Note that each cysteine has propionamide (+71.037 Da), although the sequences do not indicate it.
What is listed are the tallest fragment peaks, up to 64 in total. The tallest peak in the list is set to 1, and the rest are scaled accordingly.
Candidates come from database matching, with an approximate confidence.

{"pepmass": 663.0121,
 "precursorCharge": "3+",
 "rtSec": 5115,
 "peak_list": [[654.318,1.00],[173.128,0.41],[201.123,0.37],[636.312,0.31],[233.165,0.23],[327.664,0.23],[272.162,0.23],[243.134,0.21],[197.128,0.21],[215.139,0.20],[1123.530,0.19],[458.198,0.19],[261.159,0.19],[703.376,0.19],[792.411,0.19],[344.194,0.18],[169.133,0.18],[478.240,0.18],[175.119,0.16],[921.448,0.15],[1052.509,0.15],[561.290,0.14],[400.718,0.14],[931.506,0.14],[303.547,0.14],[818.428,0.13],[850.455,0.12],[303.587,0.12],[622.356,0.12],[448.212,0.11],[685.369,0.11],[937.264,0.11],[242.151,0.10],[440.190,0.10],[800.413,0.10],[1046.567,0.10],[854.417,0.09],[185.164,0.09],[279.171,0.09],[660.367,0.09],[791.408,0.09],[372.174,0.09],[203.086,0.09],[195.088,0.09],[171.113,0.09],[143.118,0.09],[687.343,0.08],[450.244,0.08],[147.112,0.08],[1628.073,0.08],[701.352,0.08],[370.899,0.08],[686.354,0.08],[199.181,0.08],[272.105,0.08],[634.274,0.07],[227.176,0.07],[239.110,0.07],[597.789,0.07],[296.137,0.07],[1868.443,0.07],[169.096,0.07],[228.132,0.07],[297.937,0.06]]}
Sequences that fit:
1) LEQ(deam)FVSLLMASIPVSGHTG - 90%
PTMs: deamidation on Q3 | Formula: C89H143N21O28S | Precursor error: +0.6 ppm | Explained intensity: 34% | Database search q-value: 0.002 | Measured neutral mass: 1986.014 Da | Stretches of unproven order: L1-E2, F4-L7, M9-I12, P13-V14, S15-G19
Matched peaks: 215.139 a2, 243.134 b2, 272.162 internal-ASI, 296.137 y3-H2O, 327.664 y7^2+, 372.174 b3, 440.190 y5-H2O, 458.198 y5, 478.240 internal-PVSGH, 636.312 y7-H2O, 654.318 y7, 800.413 b7-H2O, 818.428 b7, 931.506 b8

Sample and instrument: Sample origin: Bos taurus. Conditions of this sample: strain: German Holstein; material: kidney cortex and medulla; medium: total mixed ration, 15% crude protein. Enzymatic digestion was performed using trypsin. MS used: Q Exactive HF.